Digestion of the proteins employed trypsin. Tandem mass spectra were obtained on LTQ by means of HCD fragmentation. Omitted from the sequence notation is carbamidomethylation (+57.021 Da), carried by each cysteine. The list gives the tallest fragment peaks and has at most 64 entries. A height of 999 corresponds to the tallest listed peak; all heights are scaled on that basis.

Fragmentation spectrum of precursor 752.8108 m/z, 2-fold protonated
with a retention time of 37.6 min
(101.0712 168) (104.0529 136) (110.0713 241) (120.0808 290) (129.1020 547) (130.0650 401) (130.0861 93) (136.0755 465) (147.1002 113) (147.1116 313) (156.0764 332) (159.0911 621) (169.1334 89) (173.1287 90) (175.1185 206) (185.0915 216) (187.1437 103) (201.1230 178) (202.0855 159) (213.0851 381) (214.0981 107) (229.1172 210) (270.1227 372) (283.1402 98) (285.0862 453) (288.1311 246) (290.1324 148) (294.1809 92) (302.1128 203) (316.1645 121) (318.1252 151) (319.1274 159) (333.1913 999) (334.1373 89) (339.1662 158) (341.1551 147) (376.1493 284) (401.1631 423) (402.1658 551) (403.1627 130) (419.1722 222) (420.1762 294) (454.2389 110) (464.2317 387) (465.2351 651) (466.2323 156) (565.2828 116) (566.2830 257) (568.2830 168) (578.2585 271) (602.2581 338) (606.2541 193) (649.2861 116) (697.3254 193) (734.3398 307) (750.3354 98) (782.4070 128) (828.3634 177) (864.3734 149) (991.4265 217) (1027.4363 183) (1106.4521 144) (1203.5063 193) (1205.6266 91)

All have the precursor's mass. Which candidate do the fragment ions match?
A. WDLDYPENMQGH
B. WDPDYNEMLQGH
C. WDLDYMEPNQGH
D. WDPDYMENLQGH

It is D, WDPDYMENLQGH. Count of matched b and y ions: 5 for A, 9 for B, 5 for C and 11 for D.

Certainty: almost certain
Assigned peaks: immonium Q = 101.0712, immonium M = 104.0529, immonium H = 110.0713, immonium Y = 136.0755, y1 = 156.0764, immonium W = 159.0911, b2 = 302.1128, y3 = 341.1551, int. PDY = 376.1493, y4 = 454.2389, y5 = 568.2830, y10²⁺ = 602.2581, y6 = 697.3254, y7 = 828.3634, y8 = 991.4265, y9 = 1106.4521, y10 = 1203.5063